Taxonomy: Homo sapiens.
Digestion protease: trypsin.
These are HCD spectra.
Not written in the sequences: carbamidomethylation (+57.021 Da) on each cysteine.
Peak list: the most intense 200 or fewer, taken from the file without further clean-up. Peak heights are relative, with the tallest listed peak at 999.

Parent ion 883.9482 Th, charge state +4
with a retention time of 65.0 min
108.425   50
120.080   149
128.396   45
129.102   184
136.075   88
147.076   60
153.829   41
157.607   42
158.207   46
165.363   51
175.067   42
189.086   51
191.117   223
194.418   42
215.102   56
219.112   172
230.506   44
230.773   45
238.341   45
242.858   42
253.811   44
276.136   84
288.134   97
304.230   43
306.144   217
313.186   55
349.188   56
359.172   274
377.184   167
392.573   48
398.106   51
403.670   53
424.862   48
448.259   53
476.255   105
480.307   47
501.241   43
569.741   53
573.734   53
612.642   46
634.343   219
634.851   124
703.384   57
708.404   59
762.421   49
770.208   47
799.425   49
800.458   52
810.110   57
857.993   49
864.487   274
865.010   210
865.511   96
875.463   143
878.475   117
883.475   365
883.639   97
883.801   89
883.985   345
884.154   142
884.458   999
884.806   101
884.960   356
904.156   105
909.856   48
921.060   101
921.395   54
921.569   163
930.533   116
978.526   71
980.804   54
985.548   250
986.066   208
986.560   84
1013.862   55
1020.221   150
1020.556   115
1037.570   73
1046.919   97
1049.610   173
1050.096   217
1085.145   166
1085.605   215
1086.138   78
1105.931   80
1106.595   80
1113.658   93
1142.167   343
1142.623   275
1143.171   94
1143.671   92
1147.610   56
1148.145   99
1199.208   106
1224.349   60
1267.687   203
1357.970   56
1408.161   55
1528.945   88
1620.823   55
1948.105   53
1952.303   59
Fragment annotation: 120.080 is imm F, 191.117 is a2, 219.112 is b2, 288.134 is b3-18, 306.144 is b3, 313.186 is internal AQL, 349.188 is a4, 359.172 is b4-18, 377.184 is b4, 448.259 is a5, 476.255 is b5, 703.384 is y6, 708.404 is y13(2+), 799.425 is y7-17, 800.458 is y15(2+), 864.487 is y17(2+), 985.548 is y19(2+), 1050.096 is y20(2+), 1085.605 is y21(2+), 1142.623 is y22(2+)
Suggested sequence: AFSAVDTDGNGTINAQ(deam)ELGAALKATGKNLSEAQLR 60% / AFSAVDTDGNGTIN(deam)AQELGAALKATGKNLSEAQLR 20% / AFSAVDTDGN(deam)GTINAQELGAALKATGKNLSEAQLR 10%
Source protein: Calmodulin-like protein 5 (CALML5, Q9NZT1)
Protein positions: 16-50